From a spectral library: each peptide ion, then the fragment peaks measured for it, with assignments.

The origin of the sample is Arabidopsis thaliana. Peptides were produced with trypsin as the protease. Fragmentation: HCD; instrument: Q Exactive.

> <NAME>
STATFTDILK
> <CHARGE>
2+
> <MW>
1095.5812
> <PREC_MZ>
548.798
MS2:
84.045, 19 / 84.081, 14 (imm. K-17) / 86.097, 93 (imm. L/I) / 87.056, 14 / 88.076, 23 / 89.060, 13 /
92.071, 11 / 98.060, 18 / 101.071, 9 / 102.055, 8 / 110.071, 10 / 116.071, 67 /
120.081, 25 (imm. F) / 129.102, 20 (y1-18) / 130.086, 13 (y1-17) / 133.085, 14 / 136.075, 12 / 143.081, 68 /
145.097, 20 (TA-28 internal) / 146.060, 6 / 147.112, 35 (y1) / 155.081, 6 (TA-18 internal) / 161.091, 95 (a2) / 171.076, 100 (b2-18) /
173.092, 24 (TA internal) / 173.128, 42 / 174.054, 9 / 188.102, 9 / 189.086, 90 (b2) / 197.091, 9 /
201.123, 11 / 233.127, 13 / 242.113, 61 (b3-18) / 249.122, 9 (TF internal) / 249.158, 7 / 260.123, 7 (b3) /
260.196, 23 (y2) / 261.123, 9 / 330.167, 8 (TDI internal) / 343.160, 9 (b4-18) / 361.171, 7 (b4) / 364.149, 10 (FTD internal) /
373.279, 19 (y3) / 389.177, 13 / 410.236, 8 (y7-18(2+)) / 438.732, 15 / 445.754, 12 (y8-18(2+)) / 449.238, 7 /
465.194, 12 (TFTD internal) / 477.235, 9 (FTDI internal) / 488.312, 11 / 496.275, 9 (y9-18(2+)) / 536.233, 14 / 539.794, 9 (p-18(2+)) /
560.270, 7 / 574.284, 7 / 578.282, 8 / 589.353, 39 (y5) / 631.305, 10 / 649.315, 10 /
736.422, 62 (y6) / 837.469, 77 (y7) / 890.495, 19 (y8-18) / 908.505, 87 (y8)
//
Confidence: 99%

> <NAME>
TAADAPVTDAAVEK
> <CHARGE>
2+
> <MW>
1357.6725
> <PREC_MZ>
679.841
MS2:
101.071, 8 / 102.055, 20 (imm. E) / 110.071, 5 / 115.050, 5 / 129.066, 4 / 129.102, 56 (y1-18) /
130.086, 5 (y1-17) / 141.065, 5 / 145.097, 39 (a2) / 147.113, 18 (y1) / 157.133, 20 / 158.964, 11 /
169.133, 9 (PV-28 internal) / 173.092, 69 (b2) / 175.119, 5 / 185.129, 10 / 187.071, 15 (AD internal) / 197.128, 6 (PV internal) /
199.107, 9 / 204.134, 6 / 217.082, 6 (TD internal) / 226.118, 9 (b3-18) / 241.081, 5 / 244.129, 13 (b3) /
246.180, 5 / 258.107, 16 (AAD internal) / 258.145, 5 (y2-18) / 259.091, 5 / 270.108, 6 / 321.178, 9 /
334.138, 6 / 341.146, 19 (b4-18) / 359.155, 28 (b4) / 375.222, 6 (y3) / 385.171, 8 / 402.197, 6 (a5) /
412.182, 15 (b5-18) / 413.198, 6 / 430.194, 14 (b5) / 436.203, 16 / 465.250, 20 (y9(2+)) / 476.669, 13 /
517.296, 8 (y5) / 554.730, 8 / 555.221, 9 / 555.282, 9 / 561.282, 5 / 564.291, 7 /
618.306, 7 / 632.320, 8 (y6) / 647.741, 13 / 654.345, 9 / 657.261, 5 / 661.314, 12 /
675.325, 9 / 733.373, 20 (y7) / 734.367, 6 / 783.379, 6 / 832.429, 9 (y8) / 929.494, 100 (y9) /
931.487, 7 / 1000.534, 20 (y10) / 1115.559, 19 (y11) / 1186.598, 19 (y12)
//
Confidence: 99%